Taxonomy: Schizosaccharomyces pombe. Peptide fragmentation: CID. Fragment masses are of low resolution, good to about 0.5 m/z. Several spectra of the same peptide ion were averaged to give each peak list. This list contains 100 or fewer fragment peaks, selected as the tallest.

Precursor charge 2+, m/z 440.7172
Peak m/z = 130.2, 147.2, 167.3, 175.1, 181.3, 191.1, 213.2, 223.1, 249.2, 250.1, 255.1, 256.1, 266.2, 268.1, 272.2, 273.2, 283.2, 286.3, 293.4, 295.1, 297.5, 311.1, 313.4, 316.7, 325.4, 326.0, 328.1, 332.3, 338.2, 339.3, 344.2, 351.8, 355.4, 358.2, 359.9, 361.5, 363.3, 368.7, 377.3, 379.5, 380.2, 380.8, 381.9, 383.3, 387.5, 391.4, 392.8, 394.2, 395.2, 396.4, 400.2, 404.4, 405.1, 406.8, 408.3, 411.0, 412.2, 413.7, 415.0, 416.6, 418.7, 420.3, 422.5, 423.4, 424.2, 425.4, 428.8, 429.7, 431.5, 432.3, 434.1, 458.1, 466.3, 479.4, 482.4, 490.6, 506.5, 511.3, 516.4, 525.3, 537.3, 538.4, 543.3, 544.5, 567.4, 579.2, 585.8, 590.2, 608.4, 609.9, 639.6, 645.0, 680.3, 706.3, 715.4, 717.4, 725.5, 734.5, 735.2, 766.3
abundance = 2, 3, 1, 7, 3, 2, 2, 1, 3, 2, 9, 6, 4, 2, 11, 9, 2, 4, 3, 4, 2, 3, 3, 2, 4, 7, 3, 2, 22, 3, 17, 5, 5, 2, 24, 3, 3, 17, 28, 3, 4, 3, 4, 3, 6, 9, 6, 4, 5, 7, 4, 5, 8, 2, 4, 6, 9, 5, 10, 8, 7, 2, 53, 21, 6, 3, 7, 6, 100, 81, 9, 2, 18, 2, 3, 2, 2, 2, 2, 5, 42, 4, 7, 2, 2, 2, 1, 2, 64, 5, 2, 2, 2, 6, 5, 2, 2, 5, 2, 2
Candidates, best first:
  SGQAAQYR: 0.99
PTMs: none; Share of listed intensity explained: 39%; Cleavages seen: 6 of 7; Protein match: Mitochondrial carrier protein rim2 (rim2, Q9P6L7); Protein positions: 182-189; Organism: Schizosaccharomyces pombe; Residues the ladder does not order: S1-G2
What each peak is: 175.1 y1 | 255.1 b3-18 | 273.2 b3 | 338.2 y2 | 344.2 b4 | 368.7 y6^2 | 431.5 precursor-18^2 | 466.3 y3 | 525.3 b6-18 | 537.3 y4 | 538.4 y4 isotope | 543.3 b6 | 608.4 y5 | 706.3 b7